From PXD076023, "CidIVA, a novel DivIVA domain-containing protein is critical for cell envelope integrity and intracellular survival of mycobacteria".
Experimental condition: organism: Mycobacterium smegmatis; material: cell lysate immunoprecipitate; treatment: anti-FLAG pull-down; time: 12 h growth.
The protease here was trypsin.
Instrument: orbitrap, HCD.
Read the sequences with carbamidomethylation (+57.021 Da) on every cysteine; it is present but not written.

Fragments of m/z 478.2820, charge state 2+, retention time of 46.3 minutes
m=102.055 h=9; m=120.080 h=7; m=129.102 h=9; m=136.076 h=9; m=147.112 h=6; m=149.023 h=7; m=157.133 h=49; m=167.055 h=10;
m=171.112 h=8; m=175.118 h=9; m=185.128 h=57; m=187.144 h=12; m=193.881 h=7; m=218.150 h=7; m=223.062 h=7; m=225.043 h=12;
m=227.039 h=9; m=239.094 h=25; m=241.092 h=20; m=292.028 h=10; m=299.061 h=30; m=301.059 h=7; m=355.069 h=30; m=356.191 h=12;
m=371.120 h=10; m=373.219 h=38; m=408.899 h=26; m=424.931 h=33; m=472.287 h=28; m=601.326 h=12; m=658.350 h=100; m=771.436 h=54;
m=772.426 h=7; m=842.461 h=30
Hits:
* LAIGEVPTR (99%)
Elemental formula: C42H74N12O13
Theoretical neutral mass: 954.5498 Da
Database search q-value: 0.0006
Observed mass: 954.549 Da
Order not fixed by the main ion series: P7-T8
Labelled peaks: 658.35: y6 | 185.13: b2 | 771.44: y7 | 157.13: a2 | 373.22: y3 | 842.46: y8 | 472.29: y4 | 356.19: y3-NH3 | 601.33: y5 | 102.06: immonium E | 175.12: y1 | 171.11: IG internal